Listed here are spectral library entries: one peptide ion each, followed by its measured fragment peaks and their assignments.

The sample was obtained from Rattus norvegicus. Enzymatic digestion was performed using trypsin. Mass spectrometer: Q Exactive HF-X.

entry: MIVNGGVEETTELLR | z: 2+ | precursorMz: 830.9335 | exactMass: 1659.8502
add_peak(201.12, 28)
add_peak(213.16, 26) <int IV>
add_peak(214.12, 69) <int VN>
add_peak(217.14, 999) <a2>
add_peak(218.14, 61)
add_peak(229.09, 106)
add_peak(229.12, 23) <int VE>
add_peak(235.11, 29)
add_peak(245.13, 606) <b2>
add_peak(246.14, 38)
add_peak(258.11, 17)
add_peak(263.10, 33)
add_peak(271.14, 40) <int VNG>
add_peak(277.12, 17)
add_peak(283.14, 49)
add_peak(288.20, 54) <y2>
add_peak(294.15, 19)
add_peak(297.13, 17)
add_peak(299.18, 29)
add_peak(303.11, 24)
add_peak(311.13, 93)
add_peak(327.20, 24) <int IVN>
add_peak(328.16, 76) <int VNGG>
add_peak(344.20, 72) <b3>
add_peak(355.20, 19)
add_peak(382.21, 45)
add_peak(401.15, 23)
add_peak(401.28, 87) <y3>
add_peak(410.21, 21)
add_peak(413.22, 28)
add_peak(419.15, 17)
add_peak(424.22, 20)
add_peak(442.18, 36)
add_peak(456.19, 18)
add_peak(458.24, 30) <b4>
add_peak(473.21, 25)
add_peak(498.24, 27) <b5-NH3>
add_peak(515.27, 17) <b5>
add_peak(519.23, 18)
add_peak(530.33, 49) <y4>
add_peak(555.26, 31) <b6-NH3>
add_peak(566.43, 17)
add_peak(584.44, 16)
add_peak(631.38, 80) <y5>
add_peak(732.43, 193) <y6>
add_peak(843.46, 27) <y7-H2O>
add_peak(861.47, 243) <y7>
add_peak(972.49, 71) <y8-H2O>
add_peak(990.51, 533) <y8>
add_peak(1074.50, 16)
add_peak(1089.58, 159) <y9>
add_peak(1146.60, 232) <y10>
add_peak(1186.60, 17) <y11-NH3>
add_peak(1203.62, 400) <y11>
add_peak(1282.64, 25)
add_peak(1299.67, 19) <y12-H2O>
add_peak(1300.64, 100) <y12-NH3>
add_peak(1302.63, 22)
add_peak(1317.66, 517) <y12>
add_peak(1328.64, 34)
add_peak(1329.62, 17)
add_peak(1399.71, 97) <y13-NH3>
add_peak(1416.73, 266) <y13>
add_peak(1427.70, 52)
//
ID confidence: 0.99

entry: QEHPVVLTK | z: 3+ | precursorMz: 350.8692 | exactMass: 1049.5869
add_peak(200.14, 58)
add_peak(210.12, 55)
add_peak(212.14, 43)
add_peak(213.12, 45)
add_peak(213.16, 101) <int VL>
add_peak(214.23, 95)
add_peak(215.14, 109) <int LT>
add_peak(221.10, 124)
add_peak(230.15, 248) <y2-H2O>
add_peak(235.12, 89) <int HP>
add_peak(240.10, 159) <b2-H2O>
add_peak(241.08, 87) <b2-NH3>
add_peak(245.12, 51)
add_peak(248.16, 971) <y2>
add_peak(249.10, 119) <int EH-H2O>
add_peak(249.16, 75)
add_peak(262.15, 135)
add_peak(264.63, 339)
add_peak(267.11, 143) <int EH>
add_peak(273.15, 350)
add_peak(273.64, 747)
add_peak(282.15, 57)
add_peak(287.14, 84) <b5-H2O²⁺>
add_peak(288.18, 45)
add_peak(296.20, 280)
add_peak(306.19, 76)
add_peak(312.23, 42) <int VVL>
add_peak(316.18, 42)
add_peak(323.17, 47)
add_peak(328.72, 153) <y6²⁺>
add_peak(332.13, 75)
add_peak(333.13, 137)
add_peak(334.14, 91)
add_peak(336.68, 54) <b6-H2O²⁺>
add_peak(342.21, 190)
add_peak(343.23, 94) <y3-H2O>
add_peak(360.13, 127)
add_peak(361.24, 580) <y3>
add_peak(362.25, 84)
add_peak(375.23, 202)
add_peak(377.16, 331) <b3-H2O>
add_peak(378.14, 999) <b3-NH3>
add_peak(381.29, 47)
add_peak(395.17, 103) <b3>
add_peak(397.25, 52) <y7²⁺>
add_peak(409.28, 74) <int PVVL>
add_peak(417.22, 54)
add_peak(442.30, 46) <y4-H2O>
add_peak(460.31, 318) <y4>
add_peak(461.32, 47)
add_peak(474.30, 309)
add_peak(475.19, 299) <b4-NH3>
add_peak(476.20, 50)
add_peak(510.33, 42) <int PVVLT>
add_peak(546.27, 632)
add_peak(556.25, 42)
add_peak(559.38, 137) <y5>
add_peak(573.28, 70) <b5-H2O>
add_peak(574.26, 903) <b5-NH3>
add_peak(645.33, 132)
add_peak(656.43, 235) <y6>
add_peak(672.34, 47) <b6-H2O>
add_peak(673.33, 424) <b6-NH3>
add_peak(786.42, 65) <b7-NH3>
//
ID confidence: 0.99

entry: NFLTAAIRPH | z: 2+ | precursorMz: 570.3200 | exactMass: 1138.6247
add_peak(201.12, 28)
add_peak(213.81, 52)
add_peak(215.14, 62) <int LT>
add_peak(216.10, 77)
add_peak(217.10, 151)
add_peak(233.16, 53)
add_peak(234.12, 999) <a2>
add_peak(235.12, 134) <y2-H2O>
add_peak(244.09, 33)
add_peak(244.13, 33) <int TAA>
add_peak(244.16, 27)
add_peak(245.09, 51) <b2-NH3>
add_peak(253.13, 181) <y2>
add_peak(253.16, 24)
add_peak(254.16, 24) <int RP>
add_peak(261.16, 23) <int FL>
add_peak(262.12, 410) <b2>
add_peak(263.12, 58)
add_peak(268.17, 35)
add_peak(269.13, 25)
add_peak(270.19, 32) <int IR>
add_peak(316.17, 119)
add_peak(320.69, 52)
add_peak(341.23, 35) <int AIR>
add_peak(343.20, 56)
add_peak(357.19, 57) <b3-H2O>
add_peak(358.17, 71) <b3-NH3>
add_peak(372.19, 26)
add_peak(375.20, 267) <b3>
add_peak(376.21, 60)
add_peak(383.22, 26) <y7²⁺>
add_peak(392.20, 39) <y3-NH3>
add_peak(409.23, 83) <y3>
add_peak(412.27, 55)
add_peak(442.25, 51)
add_peak(456.29, 53)
add_peak(458.24, 45) <b4-H2O>
add_peak(476.25, 23) <b4>
add_peak(513.31, 99)
add_peak(522.31, 147) <y4>
add_peak(523.32, 37)
add_peak(527.33, 66)
add_peak(593.35, 290) <y5>
add_peak(600.38, 28)
add_peak(626.40, 53)
add_peak(628.38, 145)
add_peak(640.38, 32)
add_peak(664.26, 29)
add_peak(664.39, 426) <y6>
add_peak(715.41, 74)
add_peak(721.40, 32)
add_peak(741.47, 61)
add_peak(742.46, 35)
add_peak(748.41, 45) <y7-NH3>
add_peak(765.44, 824) <y7>
add_peak(775.42, 35)
add_peak(786.44, 49)
add_peak(807.41, 66)
add_peak(812.46, 86)
add_peak(850.52, 24)
add_peak(860.50, 49) <y8-H2O>
add_peak(878.52, 425) <y8>
add_peak(883.50, 44)
add_peak(1035.56, 31)
//
ID confidence: 0.99

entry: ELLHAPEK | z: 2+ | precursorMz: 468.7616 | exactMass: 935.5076
add_peak(201.12, 22)
add_peak(209.10, 236)
add_peak(215.14, 892) <a2>
add_peak(216.14, 79)
add_peak(223.15, 79)
add_peak(225.12, 89) <b2-H2O>
add_peak(227.10, 170)
add_peak(234.12, 37)
add_peak(237.10, 32)
add_peak(240.13, 60)
add_peak(243.13, 317) <b2>
add_peak(244.14, 37)
add_peak(251.15, 208) <int LH>
add_peak(254.16, 39)
add_peak(258.14, 165) <y2-H2O>
add_peak(259.15, 24)
add_peak(263.11, 32)
add_peak(276.16, 121) <y2>
add_peak(282.15, 29) <y5-H2O²⁺>
add_peak(291.16, 317) <y5²⁺>
add_peak(298.14, 63) <int APE>
add_peak(322.19, 259) <int LHA>
add_peak(328.15, 31)
add_peak(334.15, 25)
add_peak(337.19, 61)
add_peak(347.70, 154) <y6²⁺>
add_peak(355.20, 94) <y3-H2O>
add_peak(364.23, 44)
add_peak(372.23, 25)
add_peak(373.21, 999) <y3>
add_peak(404.24, 62) <y7²⁺>
add_peak(407.21, 27)
add_peak(409.29, 54)
add_peak(426.23, 61) <y4-H2O>
add_peak(435.20, 97) <int HAPE>
add_peak(435.27, 28) <int LLHA>
add_peak(444.24, 609) <y4>
add_peak(444.31, 35)
add_peak(445.25, 77)
add_peak(447.27, 200)
add_peak(453.21, 32)
add_peak(459.75, 266) <precursor-H2O²⁺>
add_peak(460.26, 103)
add_peak(465.28, 41) <a4>
add_peak(475.27, 409) <b4-H2O>
add_peak(493.27, 85) <b4>
add_peak(518.31, 85)
add_peak(519.30, 36)
add_peak(536.31, 35)
add_peak(546.30, 348) <b5-H2O>
add_peak(548.29, 45)
add_peak(563.29, 32) <y5-H2O>
add_peak(564.31, 120) <b5>
add_peak(581.30, 352) <y5>
add_peak(628.38, 32)
add_peak(643.36, 38) <b6-H2O>
add_peak(648.34, 25)
add_peak(673.41, 26)
add_peak(693.30, 46)
add_peak(694.39, 241) <y6>
add_peak(749.39, 67)
add_peak(772.40, 82) <b7-H2O>
add_peak(790.41, 47) <b7>
add_peak(807.48, 23) <y7>
//
ID confidence: 0.99